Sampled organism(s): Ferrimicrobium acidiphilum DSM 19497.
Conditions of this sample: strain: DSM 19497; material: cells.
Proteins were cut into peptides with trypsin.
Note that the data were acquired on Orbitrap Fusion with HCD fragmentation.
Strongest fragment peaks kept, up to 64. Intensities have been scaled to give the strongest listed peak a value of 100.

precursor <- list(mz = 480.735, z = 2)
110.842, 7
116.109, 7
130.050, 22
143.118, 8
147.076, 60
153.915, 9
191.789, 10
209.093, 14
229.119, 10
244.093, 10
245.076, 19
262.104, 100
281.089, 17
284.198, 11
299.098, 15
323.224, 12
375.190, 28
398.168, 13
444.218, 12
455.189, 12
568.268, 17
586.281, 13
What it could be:
1. GDGSVGLIDQ (0.80)
2. another sequence or form (0.20)
Neutral mass: 959.455 Da
Annotated peaks: 147.08 -> y1; 262.10 -> y2; 375.19 -> y3; 586.28 -> b7; 130.05 -> y1-17; 244.09 -> y2-18; 245.08 -> y2-17; 299.10 -> b4-18; 398.17 -> b5-18; 455.19 -> b6-18; 568.27 -> b7-18; 229.12 -> internal ID; 284.20 -> internal GLI